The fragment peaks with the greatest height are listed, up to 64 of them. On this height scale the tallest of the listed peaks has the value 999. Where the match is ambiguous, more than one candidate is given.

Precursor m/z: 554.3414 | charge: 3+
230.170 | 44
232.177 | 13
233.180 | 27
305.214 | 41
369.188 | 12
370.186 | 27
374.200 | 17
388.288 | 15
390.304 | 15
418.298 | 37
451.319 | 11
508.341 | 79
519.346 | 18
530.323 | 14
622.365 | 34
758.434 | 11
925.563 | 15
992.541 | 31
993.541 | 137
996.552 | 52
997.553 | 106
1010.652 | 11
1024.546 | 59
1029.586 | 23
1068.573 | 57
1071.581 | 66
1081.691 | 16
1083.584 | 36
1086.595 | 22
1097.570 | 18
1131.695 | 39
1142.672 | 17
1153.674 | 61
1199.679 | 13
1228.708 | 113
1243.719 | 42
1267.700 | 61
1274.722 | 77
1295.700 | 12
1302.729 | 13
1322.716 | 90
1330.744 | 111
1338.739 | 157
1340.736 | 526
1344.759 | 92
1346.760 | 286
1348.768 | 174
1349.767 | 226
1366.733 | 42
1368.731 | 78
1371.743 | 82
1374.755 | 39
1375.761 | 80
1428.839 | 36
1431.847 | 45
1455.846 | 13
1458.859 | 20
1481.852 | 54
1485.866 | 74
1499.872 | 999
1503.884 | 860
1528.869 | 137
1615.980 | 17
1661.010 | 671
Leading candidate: [TMTpro]-LTLSALLDGK[TMTpro], carrying a sodium ion in place of a proton (+21.982 Da) at an undetermined site
How sure: low
Measured neutral mass: 1660.002 Da
Ion assignments: 305.214 whole tag, 390.304 a1, 418.298 b1, 451.319 y1, 508.341 y2, 519.346 b2, 622.365 y9²⁺, 758.434 y4, 1029.586 y7, 1142.672 y8, 1153.674 b8, 1243.719 y9, 1661.010 precursor

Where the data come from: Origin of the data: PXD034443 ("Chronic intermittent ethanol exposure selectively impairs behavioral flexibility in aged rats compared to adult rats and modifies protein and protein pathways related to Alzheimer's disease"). Derived from Rattus norvegicus. The sample: material: hippocampus; time: aged (70 weeks old at start); tmt mix: ethanol gavage and water gavage rats; fraction: 20. Proteins were subjected to digestion with trypsin. Instrument used: Q Exactive HF.